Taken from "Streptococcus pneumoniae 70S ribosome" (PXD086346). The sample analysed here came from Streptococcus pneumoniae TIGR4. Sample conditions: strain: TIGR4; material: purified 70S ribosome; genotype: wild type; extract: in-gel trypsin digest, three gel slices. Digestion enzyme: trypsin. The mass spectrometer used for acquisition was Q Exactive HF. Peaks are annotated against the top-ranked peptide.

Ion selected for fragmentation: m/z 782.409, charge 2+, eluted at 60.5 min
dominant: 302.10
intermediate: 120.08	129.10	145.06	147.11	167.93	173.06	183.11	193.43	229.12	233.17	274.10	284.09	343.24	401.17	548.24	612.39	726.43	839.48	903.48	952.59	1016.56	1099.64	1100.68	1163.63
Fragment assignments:
* 147.11 = y1 +K
* 343.24 = y3 +PV
* 903.48 = y8
* 173.06 = b2 +DG
* 302.10 = b3 +E
* 401.17 = b4 +V
* 548.24 = b5 +F
* 129.10 = y1-H2O
* 284.09 = b3-H2O
* 145.06 = a2
* 274.10 = a3
* 229.12 = internal EV
* 120.08 = immonium F
Ranked matches:
  DGEVFILDM(+15.99)GKPVK, probability 99%
Chemical formula: C70H114N16O22S | Calculated mass: 1562.8014 Da | Intensity explained: 60% | Bonds covered: 7 of 13 | Species: Streptococcus pneumoniae